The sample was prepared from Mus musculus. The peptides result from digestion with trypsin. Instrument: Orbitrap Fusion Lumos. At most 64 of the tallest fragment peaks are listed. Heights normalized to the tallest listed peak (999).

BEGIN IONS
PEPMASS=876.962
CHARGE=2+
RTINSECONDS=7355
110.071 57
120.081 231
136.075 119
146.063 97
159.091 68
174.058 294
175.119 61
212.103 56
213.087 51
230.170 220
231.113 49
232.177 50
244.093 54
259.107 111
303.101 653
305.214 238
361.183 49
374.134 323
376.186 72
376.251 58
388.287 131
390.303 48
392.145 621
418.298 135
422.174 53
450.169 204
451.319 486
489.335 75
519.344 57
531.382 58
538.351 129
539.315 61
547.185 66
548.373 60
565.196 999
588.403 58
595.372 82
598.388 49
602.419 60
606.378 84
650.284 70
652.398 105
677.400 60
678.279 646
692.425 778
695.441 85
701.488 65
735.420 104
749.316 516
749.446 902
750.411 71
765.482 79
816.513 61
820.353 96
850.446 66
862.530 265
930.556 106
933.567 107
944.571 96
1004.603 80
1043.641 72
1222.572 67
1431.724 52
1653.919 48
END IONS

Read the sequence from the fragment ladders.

A precursor at m/z 876.962 with charge 2+ means a neutral mass of 1751.909 Da.

Here is the y series, read from the C-terminus and starting from water plus a proton (19.018):
y1 451.319: +432.301 = K(+304.21)
y2 538.351: +87.032 = S
y3 595.372: +57.021 = G
y4 692.425: +97.053 = P
y5 749.446: +57.021 = G
y6 862.530: +113.084 = L/I
y7 933.567: +71.037 = A
y8 1004.603: +71.036 = A
Subtracting the last y ion from MH+: 748.31 = residues left unassigned

From a start of one proton (1.007), the b ions read from the N-terminal end:
b1 174.058: +173.051 = M with the terminal +42.01
b2 303.101: +129.043 = E
b3 450.169: +147.068 = F
b4 565.196: +115.027 = D
b5 678.279: +113.083 = L/I
b6 749.316: +71.037 = A
b7 820.353: +71.037 = A

Record: peptide [Acetyl]-MEFDLAAALGPGSK[TMTpro], matched; mass 1751.909 Da, calculated. Note that the steps do not separate L from I.

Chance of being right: 0.99
Assigned peaks: Imm-F (120.081) | a1 (146.063) | b1 (174.058) | int GPG (212.103) | b2 (303.101) | whole tag (305.214) | int EFD-H2O (374.134) | int FDL (376.186) | int EFD (392.145) | a3 (422.174) | b3 (450.169) | y1 (451.319) | y2 (538.351) | b4-H2O (547.185) | b4 (565.196) | y3 (595.372) | a5 (650.284) | b5 (678.279) | y4 (692.425) | b6 (749.316) | y5 (749.446) | b7 (820.353) | y6 (862.530) | y7 (933.567) | y8 (1004.603)